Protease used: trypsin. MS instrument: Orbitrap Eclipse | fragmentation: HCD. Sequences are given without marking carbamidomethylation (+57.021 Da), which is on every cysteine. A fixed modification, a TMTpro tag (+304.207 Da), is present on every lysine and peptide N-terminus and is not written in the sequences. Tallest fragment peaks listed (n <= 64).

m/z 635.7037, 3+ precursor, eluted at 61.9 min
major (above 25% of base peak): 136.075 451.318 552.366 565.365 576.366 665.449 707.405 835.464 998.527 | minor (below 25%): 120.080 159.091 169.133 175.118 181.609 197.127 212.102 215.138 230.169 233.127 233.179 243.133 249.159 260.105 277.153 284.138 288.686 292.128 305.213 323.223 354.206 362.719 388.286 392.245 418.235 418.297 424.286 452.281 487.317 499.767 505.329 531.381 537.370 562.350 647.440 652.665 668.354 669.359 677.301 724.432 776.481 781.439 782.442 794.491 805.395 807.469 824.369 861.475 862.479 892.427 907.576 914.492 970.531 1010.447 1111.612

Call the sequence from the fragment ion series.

The precursor ion (m/z 635.7037, charge 3+) has a neutral mass of 1904.089 Da.

Beginning at water plus a proton (19.018), read the y ions from the C-terminus:
y1 451.318: +432.300 = K(+304.21)
y2 552.366: +101.048 = T
y3 665.449: +113.083 = L/I
y4 794.491: +129.042 = E
y5 907.576: +113.085 = L/I
Difference between MH+ and the last y ion: 997.52 = residues left unassigned

From a start of one proton (1.007), the b ions read from the N-terminal end:
b1 392.245: +391.238 = S with the terminal +304.21
b2 505.329: +113.084 = L/I
b3 576.366: +71.037 = A
b4 707.405: +131.039 = M
b5 835.464: +128.059 = Q
b6 998.527: +163.063 = Y
b7 1111.612: +113.085 = L/I

SIAMQYLELTK, calculated mass 1904.094 Da, is the peptide that was matched. The masses do not tell L from I, so that choice is not read from the ladders.

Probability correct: 0.99
Fragment matches: y1 at 451.318, y2 at 552.366, y3 at 665.449, y4 at 794.491, y5 at 907.576, b1 at 392.245, b2 at 505.329, b3 at 576.366, b4 at 707.405, b5 at 835.464, b6 at 998.527, b7 at 1111.612, y3-H2O at 647.440, y4-H2O at 776.481, b2-H2O at 487.317, a5 at 807.469, a6 at 970.531, int LT-H2O at 197.127, int LT at 215.138, int LE at 243.133, int YL-CO at 249.159, int MQ at 260.105, int YL at 277.153, int QY at 292.128, Y immonium at 136.075, cleaved tag at 305.213